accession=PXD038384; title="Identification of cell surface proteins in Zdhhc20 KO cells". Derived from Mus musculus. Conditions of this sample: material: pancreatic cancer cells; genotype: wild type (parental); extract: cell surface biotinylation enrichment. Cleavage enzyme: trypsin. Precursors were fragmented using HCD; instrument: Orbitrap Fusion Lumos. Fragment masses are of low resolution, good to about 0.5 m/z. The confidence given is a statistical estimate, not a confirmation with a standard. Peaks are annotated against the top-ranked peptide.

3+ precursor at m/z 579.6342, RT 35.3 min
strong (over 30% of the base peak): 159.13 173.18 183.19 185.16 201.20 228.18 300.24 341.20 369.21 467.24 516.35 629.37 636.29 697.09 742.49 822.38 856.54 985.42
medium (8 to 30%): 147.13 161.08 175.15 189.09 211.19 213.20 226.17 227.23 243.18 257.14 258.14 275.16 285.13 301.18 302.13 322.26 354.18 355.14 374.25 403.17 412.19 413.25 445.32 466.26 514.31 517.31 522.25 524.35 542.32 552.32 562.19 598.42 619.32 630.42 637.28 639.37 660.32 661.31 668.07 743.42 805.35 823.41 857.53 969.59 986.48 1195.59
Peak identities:
* 147.13 = y1+ +K
* 522.25 = y5+
* 636.29 = y6+ +N
* 822.38 = y7+ +W
* 412.19 = y7++
* 985.42 = y8+ +Y
* 1195.59 = y10+ +PI
* 598.42 = y10++
* 201.20 = b2+ +SI
* 300.24 = b3+ +V
* 413.25 = b4+ +L
* 542.32 = b5+ +E
* 639.37 = b6+ +P
* 619.32 = y6-NH3+
* 805.35 = y7-NH3+
* 524.35 = b5-H2O+
* 173.18 = a2+
* 514.31 = a5+
* 159.13 = W immonium
* 637.28 = y6+ isotope
* 823.41 = y7+ isotope
* 986.48 = y8+ isotope
Best hit: SIVLEPIYWNSSNSK
Confidence in the match: secure
Mods: none
Molecular formula: C79H121N19O25
Monoisotopic mass: 1735.8781 Da
Precursor error: +1.5 ppm
Bond coverage: 10 of 14
Taxon: Mus musculus
Order not shown by the fragments: S1-I2, S11-S14